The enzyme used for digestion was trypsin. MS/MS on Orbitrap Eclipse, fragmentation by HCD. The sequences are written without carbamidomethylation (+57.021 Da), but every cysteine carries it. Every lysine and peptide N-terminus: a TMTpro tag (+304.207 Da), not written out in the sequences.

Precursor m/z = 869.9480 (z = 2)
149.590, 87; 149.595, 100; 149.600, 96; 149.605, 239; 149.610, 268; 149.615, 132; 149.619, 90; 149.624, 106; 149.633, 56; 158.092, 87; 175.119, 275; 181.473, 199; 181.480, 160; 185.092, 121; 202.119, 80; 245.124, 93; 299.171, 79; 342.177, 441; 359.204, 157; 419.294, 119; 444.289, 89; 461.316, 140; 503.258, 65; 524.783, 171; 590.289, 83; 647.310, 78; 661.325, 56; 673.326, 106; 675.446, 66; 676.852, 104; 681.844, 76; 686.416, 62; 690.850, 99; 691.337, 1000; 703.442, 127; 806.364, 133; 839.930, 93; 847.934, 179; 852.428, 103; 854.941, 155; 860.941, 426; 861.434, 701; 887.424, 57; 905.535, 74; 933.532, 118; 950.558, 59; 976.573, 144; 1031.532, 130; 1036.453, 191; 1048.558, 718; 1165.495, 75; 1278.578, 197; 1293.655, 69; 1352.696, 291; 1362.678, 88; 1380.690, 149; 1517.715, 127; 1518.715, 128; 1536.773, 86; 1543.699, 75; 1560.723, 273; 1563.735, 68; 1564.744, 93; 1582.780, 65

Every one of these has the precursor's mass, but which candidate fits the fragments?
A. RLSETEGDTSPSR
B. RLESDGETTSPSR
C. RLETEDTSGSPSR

Candidate C: RLETEDTSGSPSR.

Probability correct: 99%
Annotation: 158.092 (y_1-NH3) | 175.119 (y_1) | 185.092 (internal SP) | 245.124 (y_2-NH3) | 342.177 (y_3-NH3) | 359.204 (y_3) | 461.316 (b_1) | 503.258 (y_5) | 524.783 (b_6(2+)) | 590.289 (y_6) | 673.326 (y_7-H2O) | 675.446 (a_3) | 681.844 (b_10-H2O(2+)) | 686.416 (b_3-NH3) | 690.850 (b_10(2+)) | 691.337 (y_7) | 703.442 (b_3) | 806.364 (y_8) | 860.941 (parent-H2O(2+)) | 861.434 (parent-NH3(2+)) | 905.535 (a_5) | 933.532 (b_5) | 1031.532 (b_6-NH3) | 1036.453 (y_10) | 1048.558 (b_6) | 1165.495 (y_11) | 1278.578 (y_12) | 1293.655 (b_9) | 1352.696 (a_10) | 1362.678 (b_10-H2O) | 1380.690 (b_10)